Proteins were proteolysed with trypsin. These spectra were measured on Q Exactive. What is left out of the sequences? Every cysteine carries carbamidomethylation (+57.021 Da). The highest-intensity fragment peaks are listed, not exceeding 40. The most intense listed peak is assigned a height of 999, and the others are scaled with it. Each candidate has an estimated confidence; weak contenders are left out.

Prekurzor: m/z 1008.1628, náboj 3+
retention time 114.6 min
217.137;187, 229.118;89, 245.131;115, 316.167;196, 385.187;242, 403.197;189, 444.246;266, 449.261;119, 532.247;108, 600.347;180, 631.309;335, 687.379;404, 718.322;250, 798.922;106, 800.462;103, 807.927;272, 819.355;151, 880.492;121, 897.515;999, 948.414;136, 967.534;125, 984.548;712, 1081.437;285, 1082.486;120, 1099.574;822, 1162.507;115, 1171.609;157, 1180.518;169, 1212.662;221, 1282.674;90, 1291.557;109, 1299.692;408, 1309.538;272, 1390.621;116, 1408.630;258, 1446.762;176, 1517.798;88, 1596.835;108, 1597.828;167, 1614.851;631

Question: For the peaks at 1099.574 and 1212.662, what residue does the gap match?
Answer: Gap 113.088: leucine or isoleucine (L/I), residue mass 113.084.

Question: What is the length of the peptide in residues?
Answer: 28 residues.

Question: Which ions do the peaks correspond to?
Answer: 444.25 y4, 600.35 y5, 687.38 y6, 800.46 y7, 897.52 y8, 449.26 y8++, 984.55 y9, 1099.57 y10, 1212.66 y11, 1299.69 y12, 1446.76 y13, 1517.80 y14, 1614.85 y15, 807.93 y15++, 245.13 b2, 532.25 b5, 819.36 b8, 1180.52 b11, 1408.63 b13, 229.12 y2-NH3, 880.49 y8-NH3, 1282.67 y12-NH3, 1596.84 y15-H2O, 1597.83 y15-NH3, 798.92 y15-H2O++, 948.41 b9-H2O, 1162.51 b11-H2O, 1291.56 b12-H2O, 1390.62 b13-H2O, 217.14 a2, 316.17 internal PAF, 403.20 internal PAFS, 631.31 internal PAFSLD

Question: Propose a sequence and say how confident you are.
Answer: MITDAGETFDVEVPAFSLDSPLSRPTLN
Reliability: 99%